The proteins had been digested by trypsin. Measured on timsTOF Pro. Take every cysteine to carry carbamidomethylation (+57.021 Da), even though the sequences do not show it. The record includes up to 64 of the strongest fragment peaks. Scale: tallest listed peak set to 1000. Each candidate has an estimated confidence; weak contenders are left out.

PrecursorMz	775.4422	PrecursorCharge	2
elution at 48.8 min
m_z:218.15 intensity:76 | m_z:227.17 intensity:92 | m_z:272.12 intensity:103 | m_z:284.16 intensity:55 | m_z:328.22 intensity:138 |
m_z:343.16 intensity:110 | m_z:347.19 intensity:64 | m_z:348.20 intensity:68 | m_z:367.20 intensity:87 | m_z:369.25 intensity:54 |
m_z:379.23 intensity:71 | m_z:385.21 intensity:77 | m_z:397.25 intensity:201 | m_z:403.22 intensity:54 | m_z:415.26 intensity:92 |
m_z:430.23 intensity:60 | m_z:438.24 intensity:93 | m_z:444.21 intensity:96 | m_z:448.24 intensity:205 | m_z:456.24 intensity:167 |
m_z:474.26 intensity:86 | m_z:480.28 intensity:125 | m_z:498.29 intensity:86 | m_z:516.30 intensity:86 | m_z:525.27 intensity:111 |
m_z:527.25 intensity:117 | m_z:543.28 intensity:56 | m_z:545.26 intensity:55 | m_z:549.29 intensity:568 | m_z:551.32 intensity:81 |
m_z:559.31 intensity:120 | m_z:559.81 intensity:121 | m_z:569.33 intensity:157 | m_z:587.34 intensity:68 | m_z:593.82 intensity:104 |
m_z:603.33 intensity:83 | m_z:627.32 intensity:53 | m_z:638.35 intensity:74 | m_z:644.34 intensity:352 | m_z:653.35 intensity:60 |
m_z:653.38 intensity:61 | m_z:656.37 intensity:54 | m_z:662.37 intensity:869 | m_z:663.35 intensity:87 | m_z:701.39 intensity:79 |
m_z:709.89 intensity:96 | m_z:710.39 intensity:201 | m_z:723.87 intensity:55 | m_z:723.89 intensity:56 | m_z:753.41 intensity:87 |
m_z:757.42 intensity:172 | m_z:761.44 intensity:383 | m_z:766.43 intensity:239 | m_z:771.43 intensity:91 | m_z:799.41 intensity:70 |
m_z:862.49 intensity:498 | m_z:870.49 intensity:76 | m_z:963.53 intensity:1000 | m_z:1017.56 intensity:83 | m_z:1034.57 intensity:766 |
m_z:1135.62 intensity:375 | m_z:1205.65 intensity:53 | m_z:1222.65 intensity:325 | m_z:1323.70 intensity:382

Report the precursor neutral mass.
1548.870 Da, found by subtracting 1.00728 from the m/z and multiplying the difference by 2.

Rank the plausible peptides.
1. LLTSTATTVITTEAK 99%

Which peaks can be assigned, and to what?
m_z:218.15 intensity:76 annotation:y2 | m_z:227.17 intensity:92 annotation:b2 | m_z:272.12 intensity:103 annotation:? | m_z:284.16 intensity:55 annotation:? | m_z:328.22 intensity:138 annotation:b3 |
m_z:343.16 intensity:110 annotation:? | m_z:347.19 intensity:64 annotation:y3 | m_z:348.20 intensity:68 annotation:? | m_z:367.20 intensity:87 annotation:? | m_z:369.25 intensity:54 annotation:? |
m_z:379.23 intensity:71 annotation:? | m_z:385.21 intensity:77 annotation:? | m_z:397.25 intensity:201 annotation:b4-H2O | m_z:403.22 intensity:54 annotation:internal-LTST | m_z:415.26 intensity:92 annotation:b4 |
m_z:430.23 intensity:60 annotation:y4-H2O | m_z:438.24 intensity:93 annotation:? | m_z:444.21 intensity:96 annotation:? | m_z:448.24 intensity:205 annotation:y4 | m_z:456.24 intensity:167 annotation:? |
m_z:474.26 intensity:86 annotation:? | m_z:480.28 intensity:125 annotation:? | m_z:498.29 intensity:86 annotation:b5-H2O | m_z:516.30 intensity:86 annotation:b5 | m_z:525.27 intensity:111 annotation:? |
m_z:527.25 intensity:117 annotation:? | m_z:543.28 intensity:56 annotation:? | m_z:545.26 intensity:55 annotation:? | m_z:549.29 intensity:568 annotation:y5 | m_z:551.32 intensity:81 annotation:? |
m_z:559.31 intensity:120 annotation:y11-H2O^2+ | m_z:559.81 intensity:121 annotation:y11-H2O^2+ 13C | m_z:569.33 intensity:157 annotation:b6-H2O | m_z:587.34 intensity:68 annotation:b6 | m_z:593.82 intensity:104 annotation:? |
m_z:603.33 intensity:83 annotation:? | m_z:627.32 intensity:53 annotation:? | m_z:638.35 intensity:74 annotation:? | m_z:644.34 intensity:352 annotation:? | m_z:653.35 intensity:60 annotation:y13-H2O^2+ |
m_z:653.38 intensity:61 annotation:? | m_z:656.37 intensity:54 annotation:? | m_z:662.37 intensity:869 annotation:y6 | m_z:663.35 intensity:87 annotation:? | m_z:701.39 intensity:79 annotation:? |
m_z:709.89 intensity:96 annotation:y14-H2O^2+ | m_z:710.39 intensity:201 annotation:y14-NH3^2+ | m_z:723.87 intensity:55 annotation:? | m_z:723.89 intensity:56 annotation:? | m_z:753.41 intensity:87 annotation:? |
m_z:757.42 intensity:172 annotation:? | m_z:761.44 intensity:383 annotation:y7 | m_z:766.43 intensity:239 annotation:precursor-H2O^2+ | m_z:771.43 intensity:91 annotation:b8-H2O | m_z:799.41 intensity:70 annotation:? |
m_z:862.49 intensity:498 annotation:y8 | m_z:870.49 intensity:76 annotation:b9-H2O | m_z:963.53 intensity:1000 annotation:y9 | m_z:1017.56 intensity:83 annotation:? | m_z:1034.57 intensity:766 annotation:y10 |
m_z:1135.62 intensity:375 annotation:y11 | m_z:1205.65 intensity:53 annotation:? | m_z:1222.65 intensity:325 annotation:y12 | m_z:1323.70 intensity:382 annotation:y13

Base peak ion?
m/z 963.53 is labelled y9, which refers to the last 9 residues (TTVITTEAK), charge 1+.

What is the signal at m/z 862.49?
m/z 862.49 is assigned as y8, that is, the last 8 residues (TVITTEAK), charge 1+.